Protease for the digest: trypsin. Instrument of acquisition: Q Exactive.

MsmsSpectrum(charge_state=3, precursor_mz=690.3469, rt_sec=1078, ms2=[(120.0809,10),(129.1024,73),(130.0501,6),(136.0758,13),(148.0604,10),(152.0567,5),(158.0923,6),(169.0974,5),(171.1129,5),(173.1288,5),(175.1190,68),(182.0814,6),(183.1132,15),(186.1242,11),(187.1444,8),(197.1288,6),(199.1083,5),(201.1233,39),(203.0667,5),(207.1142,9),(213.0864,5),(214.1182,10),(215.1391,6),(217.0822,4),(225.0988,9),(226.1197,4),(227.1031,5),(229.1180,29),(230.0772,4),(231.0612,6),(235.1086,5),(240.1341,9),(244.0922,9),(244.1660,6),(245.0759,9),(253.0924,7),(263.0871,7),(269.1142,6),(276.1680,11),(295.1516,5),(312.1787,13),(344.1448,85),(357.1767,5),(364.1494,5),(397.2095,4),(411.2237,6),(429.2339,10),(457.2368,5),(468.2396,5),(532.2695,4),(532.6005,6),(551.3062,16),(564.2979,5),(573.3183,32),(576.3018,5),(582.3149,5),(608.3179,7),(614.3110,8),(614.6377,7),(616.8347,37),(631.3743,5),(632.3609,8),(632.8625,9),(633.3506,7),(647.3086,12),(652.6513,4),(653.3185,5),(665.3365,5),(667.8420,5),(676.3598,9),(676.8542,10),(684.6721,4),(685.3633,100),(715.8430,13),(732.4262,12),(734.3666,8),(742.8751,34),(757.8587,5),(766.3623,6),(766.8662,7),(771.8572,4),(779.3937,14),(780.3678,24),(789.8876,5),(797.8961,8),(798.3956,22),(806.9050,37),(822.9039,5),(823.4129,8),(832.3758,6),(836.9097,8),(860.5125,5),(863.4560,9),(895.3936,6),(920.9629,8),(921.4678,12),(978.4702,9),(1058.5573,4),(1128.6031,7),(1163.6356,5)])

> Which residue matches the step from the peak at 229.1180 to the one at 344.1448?
The spacing comes out at 115.0268. That corresponds to aspartate (D), residue mass 115.0269.

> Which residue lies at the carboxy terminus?
R = arginine.

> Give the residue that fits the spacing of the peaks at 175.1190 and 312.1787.
Taking the difference yields 137.0597, in agreement with histidine (H), residue mass 137.0589.

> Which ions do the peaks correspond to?
y1 +R 175.12 | y2 +H 312.18 | y5 +PAA 551.31 | y8 +GGN 779.39 | y11^2 +PLR 573.32 | y12^2 +S 616.83 | y13^2 +H 685.36 | y14^2 +D 742.88 | y15^2 +Q 806.91 | y16^2 +I 863.46 | y17^2 +D 920.96 | y17^3 614.31 | y18^2 +D 978.47 | y18^3 652.65 | b2 +LD 229.12 | b3 +D 344.14 | y1-NH3 158.09 | y2-NH3 295.15 | y11-NH3 1128.60 | y12-NH3^2 608.32 | y13-H2O^2 676.36 | y13-NH3^2 676.85 | y14-NH3^2 734.37 | y15-H2O^2 797.90 | y15-NH3^2 798.40 | a2 201.12 | precursor-NH3^3 684.67 | PA internal 169.10 | DD-CO internal 203.07 | HS internal 225.10 | DD internal 231.06 | PAA internal 240.13 | QD internal 244.09 | DH internal 253.09 | DIQ internal 357.18 | y17^2 isotope 921.47

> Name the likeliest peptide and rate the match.
  LDDIQDHSPLRGGNPAAHR | secure